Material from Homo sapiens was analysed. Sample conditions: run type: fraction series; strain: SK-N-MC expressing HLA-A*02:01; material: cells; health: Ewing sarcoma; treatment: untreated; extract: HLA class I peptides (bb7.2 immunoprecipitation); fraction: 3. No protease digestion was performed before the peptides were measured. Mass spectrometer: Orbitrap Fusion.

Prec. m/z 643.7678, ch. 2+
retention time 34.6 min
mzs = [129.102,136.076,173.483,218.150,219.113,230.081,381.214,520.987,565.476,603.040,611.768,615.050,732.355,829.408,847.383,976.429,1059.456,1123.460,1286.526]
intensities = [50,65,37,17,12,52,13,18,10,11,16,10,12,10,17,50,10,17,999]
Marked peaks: y2 at 218.15, y3 at 381.21, y6 at 732.36, y7 at 847.38, y8 at 976.43, y9 at 1123.46, y9-CH4SO at 1059.46, parent-CH4SO^2+ at 611.77, parent at 1286.53, Y immonium at 136.08
Hits:
1) YM[Oxidation]EDSTYYKA: 0.90
Elemental formula: C57H79N11O21S
Monoisotopic mass: 1285.5173 Da
Precursor mass error: +2.9 ppm
Source protein: Focal adhesion kinase 1 (PTK2, Q05397)
Protein's organism: Homo sapiens
Stretches of unproven order: S5-Y7, K9-A10